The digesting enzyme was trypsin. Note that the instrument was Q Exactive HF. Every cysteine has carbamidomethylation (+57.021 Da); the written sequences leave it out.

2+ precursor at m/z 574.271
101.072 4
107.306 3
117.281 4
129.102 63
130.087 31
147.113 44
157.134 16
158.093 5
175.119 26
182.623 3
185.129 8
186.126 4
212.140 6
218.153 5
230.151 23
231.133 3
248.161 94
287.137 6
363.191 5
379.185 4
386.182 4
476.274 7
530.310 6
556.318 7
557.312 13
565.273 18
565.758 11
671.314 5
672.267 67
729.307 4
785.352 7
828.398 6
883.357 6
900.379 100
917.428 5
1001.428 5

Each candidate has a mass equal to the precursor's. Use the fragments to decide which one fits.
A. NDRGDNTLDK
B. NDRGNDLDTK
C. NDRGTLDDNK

It's B: NDRGNDLDTK. The number of matched b and y ions is 5 for A, 9 for B and 3 for C.

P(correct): 0.99
Marked peaks: 147.113: y1 | 248.161: y2 | 363.191: y3 | 476.274: y4 | 386.182: b3 | 672.267: b6 | 785.352: b7 | 900.379: b8 | 1001.428: b9 | 129.102: y1-H2O | 130.087: y1-NH3 | 230.151: y2-H2O | 231.133: y2-NH3 | 883.357: b8-NH3 | 565.273: precursor-H2O++ | 565.758: precursor-NH3++